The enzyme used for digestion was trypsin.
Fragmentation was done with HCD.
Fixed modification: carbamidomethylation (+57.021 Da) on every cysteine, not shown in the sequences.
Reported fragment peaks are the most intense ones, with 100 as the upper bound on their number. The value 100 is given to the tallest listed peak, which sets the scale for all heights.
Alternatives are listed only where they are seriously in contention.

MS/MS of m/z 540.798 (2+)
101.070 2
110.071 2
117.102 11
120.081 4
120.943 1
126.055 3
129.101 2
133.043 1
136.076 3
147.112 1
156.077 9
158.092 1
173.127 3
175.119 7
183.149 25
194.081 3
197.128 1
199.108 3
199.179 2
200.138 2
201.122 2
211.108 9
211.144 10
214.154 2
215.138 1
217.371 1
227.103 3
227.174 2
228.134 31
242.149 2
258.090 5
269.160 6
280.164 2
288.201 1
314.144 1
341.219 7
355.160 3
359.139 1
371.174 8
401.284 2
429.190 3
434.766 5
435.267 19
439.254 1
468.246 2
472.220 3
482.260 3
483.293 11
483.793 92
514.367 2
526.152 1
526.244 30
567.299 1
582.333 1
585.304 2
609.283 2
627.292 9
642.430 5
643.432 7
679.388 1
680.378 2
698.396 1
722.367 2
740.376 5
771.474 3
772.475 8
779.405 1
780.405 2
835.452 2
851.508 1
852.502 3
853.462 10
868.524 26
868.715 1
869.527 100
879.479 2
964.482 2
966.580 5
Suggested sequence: VQLLTPCLH, confident, 99%
Matched intensity: 26%
Termini: one end was not made by the enzyme
Residues whose order the peaks leave open: V1-Q2
Matched peaks: 101.070 [immonium Q], 110.071 [immonium H], 133.043 [immonium C(cam)], 156.077 [y1], 200.138 [a2], 211.108 [b2-17], 228.134 [b2], 269.160 [y2], 341.219 [b3], 359.139 [int TPC], 371.174 [int PCL], 429.190 [y3], 472.220 [int LTPC], 482.260 [y8-18^2+], 526.244 [y4], 609.283 [y5-18], 627.292 [y5], 722.367 [y6-18], 740.376 [y6], 835.452 [y7-18], 853.462 [y7], 964.482 [y8-17]